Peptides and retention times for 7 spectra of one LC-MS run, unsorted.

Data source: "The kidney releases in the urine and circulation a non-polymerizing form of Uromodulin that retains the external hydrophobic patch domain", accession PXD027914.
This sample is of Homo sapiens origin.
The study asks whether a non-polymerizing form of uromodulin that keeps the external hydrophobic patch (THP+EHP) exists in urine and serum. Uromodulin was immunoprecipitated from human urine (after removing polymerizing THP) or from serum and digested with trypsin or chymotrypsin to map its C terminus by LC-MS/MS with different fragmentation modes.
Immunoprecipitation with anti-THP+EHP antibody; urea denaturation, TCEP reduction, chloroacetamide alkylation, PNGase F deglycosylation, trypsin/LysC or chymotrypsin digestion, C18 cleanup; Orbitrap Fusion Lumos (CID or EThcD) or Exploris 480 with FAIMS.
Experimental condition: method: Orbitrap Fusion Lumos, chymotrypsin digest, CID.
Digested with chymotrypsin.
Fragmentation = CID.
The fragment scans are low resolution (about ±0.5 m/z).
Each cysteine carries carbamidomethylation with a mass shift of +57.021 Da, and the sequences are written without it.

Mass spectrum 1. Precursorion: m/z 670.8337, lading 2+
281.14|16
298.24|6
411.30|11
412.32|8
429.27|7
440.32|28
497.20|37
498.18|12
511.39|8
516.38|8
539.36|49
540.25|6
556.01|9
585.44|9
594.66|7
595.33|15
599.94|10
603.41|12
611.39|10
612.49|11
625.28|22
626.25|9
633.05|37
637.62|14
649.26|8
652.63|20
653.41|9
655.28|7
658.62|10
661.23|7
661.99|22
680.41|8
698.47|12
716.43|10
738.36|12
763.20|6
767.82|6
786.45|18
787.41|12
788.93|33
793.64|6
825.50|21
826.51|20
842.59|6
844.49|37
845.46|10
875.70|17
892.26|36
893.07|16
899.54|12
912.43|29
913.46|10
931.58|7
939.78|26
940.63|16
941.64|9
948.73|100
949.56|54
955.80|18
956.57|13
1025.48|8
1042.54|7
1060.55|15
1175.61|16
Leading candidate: TLTISSLQSEDF [very high]
Assigned peaks: y2 at 281.14, y4 at 497.20, y5 at 625.28, y6 at 738.36, y7 at 825.50, y8 at 912.43, y9 at 1025.48, b4 at 429.27, b5 at 516.38, b6 at 603.41, b7 at 716.43, b8 at 844.49, b9 at 931.58, b10 at 1060.55, b11 at 1175.61, b3-H2O at 298.24, b4-H2O at 411.30, b6-H2O at 585.44, b7-H2O at 698.47, b10-H2O at 1042.54, prec-H2O++ at 661.99, y4 iso1 at 498.18, y5 iso1 at 626.25, b8 iso1 at 845.46, y8 iso1 at 913.46
tR = 104.7 min

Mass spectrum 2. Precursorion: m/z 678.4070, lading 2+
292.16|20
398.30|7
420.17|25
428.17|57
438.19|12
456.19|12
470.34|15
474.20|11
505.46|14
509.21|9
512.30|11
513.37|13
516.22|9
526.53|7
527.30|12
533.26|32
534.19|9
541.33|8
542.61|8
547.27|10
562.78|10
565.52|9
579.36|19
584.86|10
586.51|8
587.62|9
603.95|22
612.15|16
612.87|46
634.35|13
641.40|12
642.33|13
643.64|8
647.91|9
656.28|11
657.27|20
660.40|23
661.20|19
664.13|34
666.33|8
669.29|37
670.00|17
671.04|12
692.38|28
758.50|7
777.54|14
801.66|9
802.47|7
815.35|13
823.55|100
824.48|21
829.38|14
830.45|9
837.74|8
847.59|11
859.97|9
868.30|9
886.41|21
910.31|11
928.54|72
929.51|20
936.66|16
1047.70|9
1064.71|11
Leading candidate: YQQLPGKAPKLL [very high]
Assigned peaks: y4 at 470.34, y5 at 541.33, y8 at 823.55, y9 at 936.66, y10 at 1064.71, b2 at 292.16, b3 at 420.17, b4 at 533.26, b7 at 815.35, b8 at 886.41, b11++ at 612.87, y10-NH3 at 1047.70, b4-NH3 at 516.22, b4 iso1 at 534.19, y8 iso1 at 824.48
tR = 43.0 min

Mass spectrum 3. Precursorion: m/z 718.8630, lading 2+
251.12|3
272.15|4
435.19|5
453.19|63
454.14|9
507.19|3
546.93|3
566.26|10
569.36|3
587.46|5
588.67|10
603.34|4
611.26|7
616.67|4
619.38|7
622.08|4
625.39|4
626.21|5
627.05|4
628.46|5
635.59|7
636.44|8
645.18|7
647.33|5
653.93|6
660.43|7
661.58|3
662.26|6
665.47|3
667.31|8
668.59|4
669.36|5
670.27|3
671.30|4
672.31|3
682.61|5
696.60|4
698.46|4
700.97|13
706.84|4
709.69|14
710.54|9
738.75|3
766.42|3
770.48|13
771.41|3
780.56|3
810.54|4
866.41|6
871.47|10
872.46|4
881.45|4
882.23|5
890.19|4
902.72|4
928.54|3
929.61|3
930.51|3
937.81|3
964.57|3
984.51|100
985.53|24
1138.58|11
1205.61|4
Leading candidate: NWRVDVTLPSSY [very high]
Assigned peaks: y4 at 453.19, y5 at 566.26, y6 at 667.31, y7 at 766.42, y8 at 881.45, b5 at 671.30, b6 at 770.48, b7 at 871.47, b8 at 984.51, y2-H2O at 251.12, y4-H2O at 435.19, prec-H2O++ at 709.69, y4 iso1 at 454.14, b6 iso1 at 771.41, b7 iso1 at 872.46, b8 iso1 at 985.53
tR = 91.1 min

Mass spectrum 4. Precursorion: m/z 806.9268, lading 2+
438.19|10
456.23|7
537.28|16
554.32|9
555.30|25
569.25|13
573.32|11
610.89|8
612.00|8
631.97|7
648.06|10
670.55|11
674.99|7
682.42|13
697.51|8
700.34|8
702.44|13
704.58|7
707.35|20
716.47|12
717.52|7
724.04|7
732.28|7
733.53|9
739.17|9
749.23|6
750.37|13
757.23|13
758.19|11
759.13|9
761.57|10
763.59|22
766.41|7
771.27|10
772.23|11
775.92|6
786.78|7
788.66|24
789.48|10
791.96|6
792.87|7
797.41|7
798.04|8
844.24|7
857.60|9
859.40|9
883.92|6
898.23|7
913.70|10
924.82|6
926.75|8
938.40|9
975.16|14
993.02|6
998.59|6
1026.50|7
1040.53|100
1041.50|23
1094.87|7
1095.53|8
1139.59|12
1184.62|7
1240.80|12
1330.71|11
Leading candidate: SSVVTVPSSSLGTKTY [very high]
Assigned peaks: y5 at 569.25, y6 at 682.42, y10 at 1040.53, y11 at 1139.59, y15++ at 763.59, b6 at 573.32, b14 at 1330.71, b15++ at 716.47, b5-H2O at 456.23, b6-H2O at 555.30, b11-H2O at 1026.50, b13-H2O at 1184.62, y13++ or b7 at 670.55, prec-H2O++ at 798.04, y10 iso1 at 1041.50
tR = 55.1 min

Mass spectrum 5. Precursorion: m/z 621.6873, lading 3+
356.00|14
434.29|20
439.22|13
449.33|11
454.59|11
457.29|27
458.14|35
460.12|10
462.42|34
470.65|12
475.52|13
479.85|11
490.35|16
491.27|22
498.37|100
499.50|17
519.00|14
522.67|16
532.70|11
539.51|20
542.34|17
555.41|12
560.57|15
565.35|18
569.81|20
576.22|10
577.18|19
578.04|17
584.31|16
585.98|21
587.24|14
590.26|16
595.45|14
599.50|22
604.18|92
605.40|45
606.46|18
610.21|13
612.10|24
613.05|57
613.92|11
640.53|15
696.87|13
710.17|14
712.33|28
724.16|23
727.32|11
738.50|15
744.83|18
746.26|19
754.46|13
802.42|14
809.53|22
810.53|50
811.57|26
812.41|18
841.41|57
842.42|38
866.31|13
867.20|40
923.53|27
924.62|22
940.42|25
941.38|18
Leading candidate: LGANGKVAVIVSNDHAGKL [very high]
Assigned peaks: y8 at 841.41, y9 at 940.42, y9++ at 470.65, b9 at 810.53, b10 at 923.53, b10++ at 462.42, b12++ at 555.41, b15++ at 738.50, y7 or y15++ at 754.46, b17++ or y16-H2O++ at 802.42, y8 iso1 at 842.42, y9 iso1 at 941.38
tR = 36.0 min

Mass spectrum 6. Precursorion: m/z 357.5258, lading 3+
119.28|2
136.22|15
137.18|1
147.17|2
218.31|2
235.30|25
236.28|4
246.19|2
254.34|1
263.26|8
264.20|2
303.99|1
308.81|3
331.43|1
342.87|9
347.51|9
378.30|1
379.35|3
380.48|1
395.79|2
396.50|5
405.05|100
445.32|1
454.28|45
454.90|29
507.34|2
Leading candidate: YVDSVKGRF [very high]
Assigned peaks: y3 at 379.35, y6++ at 347.51, y7++ at 405.05, y8++ at 454.28, b2 at 263.26, y7-H2O++ at 395.79, a2 at 235.30, Y immonium at 136.22, y3 iso1 at 380.48
tR = 15.9 min

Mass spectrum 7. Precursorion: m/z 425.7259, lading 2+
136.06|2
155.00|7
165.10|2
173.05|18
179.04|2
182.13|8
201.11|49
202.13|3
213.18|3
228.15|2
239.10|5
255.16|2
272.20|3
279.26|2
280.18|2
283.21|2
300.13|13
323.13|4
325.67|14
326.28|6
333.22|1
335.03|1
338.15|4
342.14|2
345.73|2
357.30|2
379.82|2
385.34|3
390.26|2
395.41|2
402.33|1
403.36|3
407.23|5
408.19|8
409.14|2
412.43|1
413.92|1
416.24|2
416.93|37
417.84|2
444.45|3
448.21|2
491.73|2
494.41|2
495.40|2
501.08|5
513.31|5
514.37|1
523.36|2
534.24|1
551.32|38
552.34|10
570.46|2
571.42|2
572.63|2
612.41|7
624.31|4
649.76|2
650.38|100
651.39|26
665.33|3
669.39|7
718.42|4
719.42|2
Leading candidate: AEVGRVGY [very high]
Assigned peaks: y1 at 182.13, y2 at 239.10, y3 at 338.15, y5 at 551.32, y6 at 650.38, y6++ at 325.67, b2 at 201.11, b3 at 300.13, b4 at 357.30, b5 at 513.31, b6 at 612.41, b7 at 669.39, a2 at 173.05, a3 at 272.20, prec-H2O++ at 416.93, Y immonium at 136.06, b5 iso1 at 514.37, y5 iso1 at 552.34
tR = 14.2 min